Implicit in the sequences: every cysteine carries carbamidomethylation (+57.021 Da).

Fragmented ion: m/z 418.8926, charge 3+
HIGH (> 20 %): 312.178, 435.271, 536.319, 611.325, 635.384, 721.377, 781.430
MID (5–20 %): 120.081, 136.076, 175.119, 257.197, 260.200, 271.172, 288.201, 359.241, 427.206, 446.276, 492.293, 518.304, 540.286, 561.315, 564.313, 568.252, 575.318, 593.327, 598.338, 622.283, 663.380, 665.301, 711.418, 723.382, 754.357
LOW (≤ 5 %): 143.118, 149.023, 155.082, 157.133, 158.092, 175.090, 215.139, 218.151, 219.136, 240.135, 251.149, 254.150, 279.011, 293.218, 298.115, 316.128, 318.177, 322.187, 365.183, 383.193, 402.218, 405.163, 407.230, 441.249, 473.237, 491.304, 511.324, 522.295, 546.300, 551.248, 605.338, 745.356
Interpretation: MAASLGIAIDHR, probability 0.99
Molecular formula: C53H91N17O16S
Theoretical neutral mass: 1253.6550 Da
Precursor mass error: +0.7 ppm
Bonds covered: 6 of 11
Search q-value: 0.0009
Protein: 60S ribosomal protein L13 (CHLRE_14g630100v5, A8IUV7)
Residues: 89-100
Taxon: Chlamydomonas reinhardtii
Order not shown by the fragments: M1-L5, G6-I7
Ion assignments: y1 = 175.12; y2 = 312.18; y3 = 427.21; y4 = 540.29; y5 = 611.33; y7 = 781.43; y1-NH3 = 158.09; a2 = 175.09

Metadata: Organism of origin: Chlamydomonas reinhardtii. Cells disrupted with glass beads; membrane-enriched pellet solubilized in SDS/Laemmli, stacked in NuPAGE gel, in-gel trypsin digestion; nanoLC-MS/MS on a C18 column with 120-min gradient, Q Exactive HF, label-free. The sample: material: cells, membrane-enriched pellet; treatment: control (UV-B blocked); time: 16 h; medium: High Salt Medium. Protease: trypsin. For these measurements the instrument was Q Exactive HF.